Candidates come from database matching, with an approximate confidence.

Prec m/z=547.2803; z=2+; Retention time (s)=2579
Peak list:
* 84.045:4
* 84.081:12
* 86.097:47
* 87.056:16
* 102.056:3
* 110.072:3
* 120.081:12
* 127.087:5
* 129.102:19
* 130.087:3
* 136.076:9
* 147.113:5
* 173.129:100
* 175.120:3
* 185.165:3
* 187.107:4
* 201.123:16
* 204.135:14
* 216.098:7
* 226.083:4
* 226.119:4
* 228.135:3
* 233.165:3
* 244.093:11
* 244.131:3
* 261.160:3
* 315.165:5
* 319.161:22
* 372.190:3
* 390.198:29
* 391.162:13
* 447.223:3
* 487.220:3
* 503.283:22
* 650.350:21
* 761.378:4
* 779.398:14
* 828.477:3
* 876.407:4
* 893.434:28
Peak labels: a2 173.129, imm L/I 86.097, y3 390.198, y7 893.434, y4 503.283, y2 319.161, y5 650.350, y1-18 129.102, b2 201.123, imm N 87.056, y6 779.398, NEF internal 391.162, imm K-17 84.081, imm F 120.081, NE internal 244.093, NE-28 internal 216.098, b3 315.165, y1 147.113, imm E-18 84.045, NE-18 internal 226.083, y6-18 761.378, y7-17 876.407, y3-18 372.190, FL-28 internal 233.165, y1-17 130.087, y7^2 447.223, FL internal 261.160, LN internal 228.135, imm E 102.056
Plausible peptides:
#1 SLNEFLAD[+57.0215]K - 75%
Precursor neutral mass: 1092.546 Da

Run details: Sample species: Candida albicans. Experimental condition: strain: T0; genotype: wild type; material: cells; medium: YPD; time: exponential phase (OD 1.0-1.5). The protein sample was treated with trypsin for digestion. Data acquired on Q Exactive.